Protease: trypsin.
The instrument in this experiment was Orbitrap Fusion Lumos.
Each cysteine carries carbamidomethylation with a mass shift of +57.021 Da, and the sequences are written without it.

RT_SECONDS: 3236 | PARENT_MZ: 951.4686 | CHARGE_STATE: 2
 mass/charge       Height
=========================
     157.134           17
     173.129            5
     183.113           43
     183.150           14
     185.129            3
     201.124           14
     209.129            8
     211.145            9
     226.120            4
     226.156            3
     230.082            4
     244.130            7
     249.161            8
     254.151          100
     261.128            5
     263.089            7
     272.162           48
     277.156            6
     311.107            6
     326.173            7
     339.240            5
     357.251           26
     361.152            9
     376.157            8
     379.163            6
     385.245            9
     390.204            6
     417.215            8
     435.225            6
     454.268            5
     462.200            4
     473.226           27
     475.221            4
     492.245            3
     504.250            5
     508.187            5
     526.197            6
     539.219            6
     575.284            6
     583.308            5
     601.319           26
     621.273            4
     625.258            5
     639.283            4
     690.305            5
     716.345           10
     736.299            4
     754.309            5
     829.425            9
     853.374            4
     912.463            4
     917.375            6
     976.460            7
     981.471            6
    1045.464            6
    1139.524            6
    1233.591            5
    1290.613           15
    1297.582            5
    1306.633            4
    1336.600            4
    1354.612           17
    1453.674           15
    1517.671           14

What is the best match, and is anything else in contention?
1. LSAIYGGTYM(+15.99)LDKPIDE (confident)

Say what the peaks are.
263.089: y2, 473.226: y4, 601.319: y5, 716.345: y6, 829.425: y7, 976.460: y8, 1139.524: y9, 1297.582: y11, 1354.612: y12, 1517.671: y13, 201.124: b2, 272.162: b3, 385.245: b4, 583.308: y5-H2O, 912.463: y8-CH4SO, 1233.591: y11-CH4SO, 1290.613: y12-CH4SO, 1336.600: y12-H2O, 1453.674: y13-CH4SO, 183.113: b2-H2O, 254.151: b3-H2O, 173.129: a2, 357.251: a4, 157.134: int. AI-CO, 183.150: int. PI-CO, 185.129: int. AI, 211.145: int. PI, 226.156: int. KP, 244.130: int. DK, 249.161: int. IY-CO, 261.128: int. M(+15.99)L, 277.156: int. IY, 311.107: int. YM(+15.99), 326.173: int. PID, 339.240: int. KPI, 379.163: int. YGGT, 435.225: int. SAIY, 454.268: int. LDKP, 504.250: int. M(+15.99)LDK, 539.219: int. YM(+15.99)LD

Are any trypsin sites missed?
None present.

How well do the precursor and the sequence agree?
The mass error is +5.2 ppm, as the calculated m/z is 951.4637.